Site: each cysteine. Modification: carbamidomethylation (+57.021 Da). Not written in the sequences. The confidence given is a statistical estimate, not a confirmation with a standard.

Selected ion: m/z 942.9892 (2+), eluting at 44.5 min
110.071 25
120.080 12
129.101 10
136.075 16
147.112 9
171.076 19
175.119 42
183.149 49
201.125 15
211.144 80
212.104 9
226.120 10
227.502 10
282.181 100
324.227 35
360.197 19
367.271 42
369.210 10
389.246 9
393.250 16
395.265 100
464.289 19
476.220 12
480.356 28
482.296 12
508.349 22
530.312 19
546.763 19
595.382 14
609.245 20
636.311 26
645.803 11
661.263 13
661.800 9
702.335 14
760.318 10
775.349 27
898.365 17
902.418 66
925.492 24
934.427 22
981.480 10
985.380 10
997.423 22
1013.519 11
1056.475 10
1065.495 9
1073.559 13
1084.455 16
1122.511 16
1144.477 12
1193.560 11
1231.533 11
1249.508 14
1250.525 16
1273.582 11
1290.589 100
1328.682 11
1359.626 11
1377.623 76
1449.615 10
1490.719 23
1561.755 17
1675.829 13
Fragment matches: y1 at 147.112; y3 at 393.250; y4 at 530.312; y7 at 902.418; y8 at 1065.495; y9 at 1122.511; y10 at 1193.560; y11 at 1290.589; y11(2+) at 645.803; y12 at 1377.623; y13 at 1490.719; y14 at 1561.755; b2 at 211.144; b3 at 324.227; b4 at 395.265; b5 at 508.349; b6 at 595.382; y1-H2O at 129.101; y11-NH3 at 1273.582; y12-H2O at 1359.626; a2 at 183.149; a4 at 367.271; a5 at 480.356; int. IS at 201.125; int. PAG at 226.120; int. PLA at 282.181; int. PLAIS at 482.296; int. PCDHV at 609.245; immonium H at 110.071; immonium F at 120.080; immonium Y at 136.075
Match: LPLAISPAGYPCDHVFK, probability 0.99
Molecular formula: C88H133N21O23S | Mass error: +1.8 ppm | Matched intensity: 66% | Measured neutral mass: 1883.964 Da | Order not shown by the fragments: L1-P2, P11-D13, V15-F16

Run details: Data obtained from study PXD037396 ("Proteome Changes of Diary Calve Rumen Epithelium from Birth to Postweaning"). In terms of species, the sample is from Bos taurus. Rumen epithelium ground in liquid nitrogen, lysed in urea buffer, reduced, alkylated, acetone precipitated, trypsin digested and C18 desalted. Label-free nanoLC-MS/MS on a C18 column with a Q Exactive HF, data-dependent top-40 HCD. Conditions of this sample: strain: Holstein; material: rumen epithelium. Proteolytic enzyme: trypsin. The instrument was Q Exactive HF, and the fragmentation method was HCD.